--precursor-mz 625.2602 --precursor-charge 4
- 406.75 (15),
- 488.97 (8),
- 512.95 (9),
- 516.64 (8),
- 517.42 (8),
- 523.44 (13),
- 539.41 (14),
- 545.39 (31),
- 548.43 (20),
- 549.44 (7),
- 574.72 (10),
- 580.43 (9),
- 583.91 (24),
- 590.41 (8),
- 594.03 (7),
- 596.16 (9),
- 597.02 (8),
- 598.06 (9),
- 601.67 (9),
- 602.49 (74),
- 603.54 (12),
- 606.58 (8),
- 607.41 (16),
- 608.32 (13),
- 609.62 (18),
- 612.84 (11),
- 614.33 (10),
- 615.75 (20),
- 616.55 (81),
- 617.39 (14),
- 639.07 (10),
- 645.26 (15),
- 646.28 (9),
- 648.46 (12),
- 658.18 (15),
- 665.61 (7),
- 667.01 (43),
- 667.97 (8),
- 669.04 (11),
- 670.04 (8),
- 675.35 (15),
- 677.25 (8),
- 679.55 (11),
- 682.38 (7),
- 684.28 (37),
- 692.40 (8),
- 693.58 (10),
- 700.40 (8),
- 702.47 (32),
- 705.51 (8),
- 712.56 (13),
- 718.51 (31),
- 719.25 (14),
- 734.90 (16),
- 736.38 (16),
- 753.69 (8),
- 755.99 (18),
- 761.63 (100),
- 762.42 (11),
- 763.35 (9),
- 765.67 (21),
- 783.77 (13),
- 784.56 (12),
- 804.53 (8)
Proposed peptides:
* DTEEDRGEYAENGEEPGDDKSR (prob. 0.99)
Chemical formula: C98H148N30O47
Calculated mass: 2497.0113 Da
Mass error: +0.2 ppm
Explained intensity: 32%
Backbone bonds with an ion: 8 of 21
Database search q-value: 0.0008
Stretches of unproven order: D1-T2, E4-D5, R6-Y9, G13-P16, G17-R22
Annotated peaks:
- 406.75 (15) [?],
- 488.97 (8) [?],
- 512.95 (9) [?],
- 516.64 (8) [?],
- 517.42 (8) [?],
- 523.44 (13) [?],
- 539.41 (14) [?],
- 545.39 (31) [y10²⁺],
- 548.43 (20) [?],
- 549.44 (7) [?],
- 574.72 (10) [?],
- 580.43 (9) [?],
- 583.91 (24) [?],
- 590.41 (8) [b5],
- 594.03 (7) [?],
- 596.16 (9) [?],
- 597.02 (8) [?],
- 598.06 (9) [?],
- 601.67 (9) [?],
- 602.49 (74) [y11²⁺],
- 603.54 (12) [?],
- 606.58 (8) [?],
- 607.41 (16) [?],
- 608.32 (13) [?],
- 609.62 (18) [?],
- 612.84 (11) [?],
- 614.33 (10) [?],
- 615.75 (20) [?],
- 616.55 (81) [?],
- 617.39 (14) [?],
- 639.07 (10) [?],
- 645.26 (15) [?],
- 646.28 (9) [?],
- 648.46 (12) [b11²⁺],
- 658.18 (15) [?],
- 665.61 (7) [?],
- 667.01 (43) [y12²⁺],
- 667.97 (8) [?],
- 669.04 (11) [?],
- 670.04 (8) [?],
- 675.35 (15) [?],
- 677.25 (8) [y6],
- 679.55 (11) [?],
- 682.38 (7) [?],
- 684.28 (37) [?],
- 692.40 (8) [?],
- 693.58 (10) [?],
- 700.40 (8) [?],
- 702.47 (32) [y13²⁺],
- 705.51 (8) [b12²⁺],
- 712.56 (13) [?],
- 718.51 (31) [y19³⁺],
- 719.25 (14) [?],
- 734.90 (16) [?],
- 736.38 (16) [?],
- 753.69 (8) [?],
- 755.99 (18) [?],
- 761.63 (100) [y20³⁺],
- 762.42 (11) [?],
- 763.35 (9) [?],
- 765.67 (21) [?],
- 783.77 (13) [?],
- 784.56 (12) [?],
- 804.53 (8) [?]

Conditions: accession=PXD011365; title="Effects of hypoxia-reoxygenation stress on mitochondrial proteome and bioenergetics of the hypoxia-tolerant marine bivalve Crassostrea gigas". The sample under study is from Magallana gigas. enzyme=trypsin. Fragment masses are of low resolution, good to about 0.5 m/z.